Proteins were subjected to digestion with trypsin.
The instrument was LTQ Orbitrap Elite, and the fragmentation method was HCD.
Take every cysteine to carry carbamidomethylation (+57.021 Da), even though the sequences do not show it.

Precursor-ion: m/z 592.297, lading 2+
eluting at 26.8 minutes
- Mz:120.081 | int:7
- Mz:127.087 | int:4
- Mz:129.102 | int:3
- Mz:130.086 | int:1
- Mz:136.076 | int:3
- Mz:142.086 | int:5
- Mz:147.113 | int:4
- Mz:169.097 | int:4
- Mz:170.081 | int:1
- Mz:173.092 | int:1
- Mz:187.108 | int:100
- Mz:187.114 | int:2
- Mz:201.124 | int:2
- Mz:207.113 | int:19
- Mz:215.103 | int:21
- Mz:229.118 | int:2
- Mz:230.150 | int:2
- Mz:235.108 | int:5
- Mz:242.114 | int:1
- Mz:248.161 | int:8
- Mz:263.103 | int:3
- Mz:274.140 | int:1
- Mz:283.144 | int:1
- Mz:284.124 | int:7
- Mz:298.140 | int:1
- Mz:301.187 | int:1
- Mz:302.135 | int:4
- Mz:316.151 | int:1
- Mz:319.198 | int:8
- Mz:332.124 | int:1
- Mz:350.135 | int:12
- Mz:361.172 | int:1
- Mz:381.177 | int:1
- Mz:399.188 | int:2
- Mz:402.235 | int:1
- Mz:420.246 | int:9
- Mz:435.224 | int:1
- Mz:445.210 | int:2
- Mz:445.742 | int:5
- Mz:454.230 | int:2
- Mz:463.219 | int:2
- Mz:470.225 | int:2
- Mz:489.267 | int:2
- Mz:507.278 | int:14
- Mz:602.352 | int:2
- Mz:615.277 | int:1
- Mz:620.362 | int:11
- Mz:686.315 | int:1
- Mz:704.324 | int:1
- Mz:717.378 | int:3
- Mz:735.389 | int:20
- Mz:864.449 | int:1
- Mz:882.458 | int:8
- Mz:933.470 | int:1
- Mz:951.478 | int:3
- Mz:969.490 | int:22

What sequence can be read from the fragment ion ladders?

The precursor sits at m/z 592.297 with charge 2+, so the neutral mass is 1182.579 Da.

y ions, from the C-terminus, starting at water plus a proton (19.018):
y1 147.113: +128.095 = K
y2 248.161: +101.048 = T
y3 319.198: +71.037 = A
y4 420.246: +101.048 = T
y5 507.278: +87.032 = S
y6 620.362: +113.084 = L/I
y7 735.389: +115.027 = D
y8 882.458: +147.069 = F
y9 969.490: +87.032 = S
The last y ion falls 214.10 short of MH+, which corresponds to a gap that could be D + V

b ladder (N-terminus first), start = proton (1.007):
b2 215.103: +214.096 = a gap that could be D + V
b3 302.135: +87.032 = S

Partial sequence: {214.096}SFDLSTATK. L stands for leucine or isoleucine, which have the same mass.

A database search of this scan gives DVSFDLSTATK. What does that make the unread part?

214.096: DV, 214.095 by calculation
Its calculated mass is 1182.577 Da, and the precursor gives 1182.579.

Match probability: 99%
Assigned peaks:
  120.08 immonium F
  129.10 y1-H2O
  130.09 y1-NH3
  147.11 y1
  173.09 internal-TA
  187.11 a2
  201.12 internal-LS
  207.11 internal-SF-CO
  215.10 b2
  229.12 internal-DL
  230.15 y2-H2O
  235.11 internal-SF
  248.16 y2
  263.10 internal-FD
  274.14 a3
  284.12 b3-H2O
  298.14 internal-DLS-H2O
  301.19 y3-H2O
  302.14 b3
  316.15 internal-DLS
  319.20 y3
  332.12 internal-SFD-H2O
  350.14 internal-SFD
  361.17 internal-STAT
  402.24 y4-H2O
  420.25 y4
  463.22 internal-SFDL
  489.27 y5-H2O
  507.28 y5
  602.35 y6-H2O
  620.36 y6
  717.38 y7-H2O
  735.39 y7
  864.45 y8-H2O
  882.46 y8
  951.48 y9-H2O
  969.49 y9